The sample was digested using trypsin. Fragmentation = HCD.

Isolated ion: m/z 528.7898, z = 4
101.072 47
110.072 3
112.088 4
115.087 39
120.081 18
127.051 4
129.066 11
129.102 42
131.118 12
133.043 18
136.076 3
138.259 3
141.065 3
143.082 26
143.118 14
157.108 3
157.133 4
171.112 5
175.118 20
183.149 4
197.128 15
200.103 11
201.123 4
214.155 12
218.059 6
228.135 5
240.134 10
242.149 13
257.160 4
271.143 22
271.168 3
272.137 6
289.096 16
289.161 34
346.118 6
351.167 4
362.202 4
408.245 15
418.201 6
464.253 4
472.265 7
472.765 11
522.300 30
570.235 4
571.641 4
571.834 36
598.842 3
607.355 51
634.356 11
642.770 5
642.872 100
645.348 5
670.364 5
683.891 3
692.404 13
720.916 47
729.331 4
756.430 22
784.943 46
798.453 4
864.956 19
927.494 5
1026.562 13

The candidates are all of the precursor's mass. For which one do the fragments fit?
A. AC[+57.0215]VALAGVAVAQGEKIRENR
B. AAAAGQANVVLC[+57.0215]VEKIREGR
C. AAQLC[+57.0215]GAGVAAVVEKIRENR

Which one? C, AAQLC[+57.0215]GAGVAAVVEKIRENR. Count of matched b and y ions: 5 for A, 2 for B and 17 for C.

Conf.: near certain, 99%
Peak annotations: 101.07 -> imm(Q), 112.09 -> imm(R-NH3), 115.09 -> a2, 129.07 -> internal-GA, 133.04 -> imm(C(cam)), 143.08 -> b2, 143.12 -> internal-VA-CO, 157.11 -> y1-H2O, 171.11 -> internal-VA, 175.12 -> y1, 200.10 -> internal-AQ, 214.16 -> internal-QL-CO, 218.06 -> internal-C[+57.0215]G, 228.14 -> internal-AGV, 242.15 -> internal-QL, 271.14 -> b3, 272.14 -> y2-NH3, 289.10 -> internal-C[+57.0215]GA, 289.16 -> y2, 346.12 -> internal-C[+57.0215]GAG, 408.25 -> y6 2+, 418.20 -> y3, 464.25 -> y7-NH3 2+, 472.77 -> y7 2+, 522.30 -> y8 2+, 571.83 -> y9 2+, 598.84 -> y10-NH3 2+, 607.36 -> y10 2+, 634.36 -> y11-NH3 2+, 642.87 -> y11 2+, 670.36 -> y5-NH3, 683.89 -> y12-NH3 2+, 692.40 -> y12 2+, 720.92 -> y13 2+, 729.33 -> b8, 756.43 -> y14 2+, 784.94 -> y15 2+, 798.45 -> y6-NH3, 864.96 -> y16 2+, 927.49 -> y7-NH3, 1026.56 -> y8-NH3